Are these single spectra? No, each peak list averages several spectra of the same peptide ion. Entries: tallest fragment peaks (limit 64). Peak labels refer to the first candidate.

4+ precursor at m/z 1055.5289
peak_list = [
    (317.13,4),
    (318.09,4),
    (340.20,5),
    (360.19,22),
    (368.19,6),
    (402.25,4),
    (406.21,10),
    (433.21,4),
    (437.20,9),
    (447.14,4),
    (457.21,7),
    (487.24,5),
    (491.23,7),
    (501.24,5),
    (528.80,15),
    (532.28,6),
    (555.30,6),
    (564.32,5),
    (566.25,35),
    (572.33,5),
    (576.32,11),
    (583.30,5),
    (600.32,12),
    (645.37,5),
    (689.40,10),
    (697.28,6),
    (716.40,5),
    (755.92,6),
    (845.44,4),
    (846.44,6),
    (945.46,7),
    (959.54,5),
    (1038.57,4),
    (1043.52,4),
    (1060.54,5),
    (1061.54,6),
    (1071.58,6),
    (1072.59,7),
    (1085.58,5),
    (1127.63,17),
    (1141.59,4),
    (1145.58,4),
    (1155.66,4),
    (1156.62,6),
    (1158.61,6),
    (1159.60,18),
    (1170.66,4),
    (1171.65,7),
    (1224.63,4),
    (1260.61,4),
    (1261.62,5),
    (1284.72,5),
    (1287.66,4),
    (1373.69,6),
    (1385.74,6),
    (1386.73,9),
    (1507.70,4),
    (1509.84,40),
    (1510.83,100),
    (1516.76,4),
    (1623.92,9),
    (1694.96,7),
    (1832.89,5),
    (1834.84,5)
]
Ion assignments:
internal-SDD	318.09
internal-PGNV	368.19
y3	406.21
b4	433.21
internal-ESDD	447.14
y10^2	528.80
b5	532.28
y11^2	564.32
y5	576.32
b6	645.37
y6	689.40
b7	716.40
b8	845.44
y9	959.54
b10-H2O	1043.52
y11	1127.63
b23^2	1224.63
y24^2	1261.62
b26-NH3^2	1373.69
Suggested sequence: FGVEVIAETN(deam)VPLDPN(deam)VHQAIAMVESDDVAPGNVLGIMQK (prob. 75%) / FGVEVIAETNVPLDPN(deam)VHQ(deam)AIAMVESDDVAPGNVLGIMQK (prob. 15%)
Too few site-determining ions to place the modification firmly.
From protein: Protein GrpE (grpE, P09372)

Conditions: This sample is of Escherichia coli origin. Note that fragmentation was by HCD.